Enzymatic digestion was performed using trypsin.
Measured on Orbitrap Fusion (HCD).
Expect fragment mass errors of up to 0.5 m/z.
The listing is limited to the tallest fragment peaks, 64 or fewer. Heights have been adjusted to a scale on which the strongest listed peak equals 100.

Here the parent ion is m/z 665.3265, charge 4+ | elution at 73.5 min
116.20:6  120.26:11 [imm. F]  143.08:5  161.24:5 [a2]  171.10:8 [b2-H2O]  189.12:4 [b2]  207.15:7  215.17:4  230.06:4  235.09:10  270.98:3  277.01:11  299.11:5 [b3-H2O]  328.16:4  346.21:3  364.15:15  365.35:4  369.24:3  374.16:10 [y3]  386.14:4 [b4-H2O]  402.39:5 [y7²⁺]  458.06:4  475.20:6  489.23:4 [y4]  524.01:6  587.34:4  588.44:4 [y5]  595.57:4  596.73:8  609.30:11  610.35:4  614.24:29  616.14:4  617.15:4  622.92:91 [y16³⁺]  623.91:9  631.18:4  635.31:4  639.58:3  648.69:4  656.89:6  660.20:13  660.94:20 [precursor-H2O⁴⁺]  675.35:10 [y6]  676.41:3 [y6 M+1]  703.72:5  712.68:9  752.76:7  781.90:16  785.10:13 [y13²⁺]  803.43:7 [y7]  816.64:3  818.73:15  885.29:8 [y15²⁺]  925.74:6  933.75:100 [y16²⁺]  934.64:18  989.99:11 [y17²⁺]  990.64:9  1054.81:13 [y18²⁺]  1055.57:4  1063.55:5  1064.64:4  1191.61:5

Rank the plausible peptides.
STQSFEIPAEFREFADKSVDQAR (confident, 99%)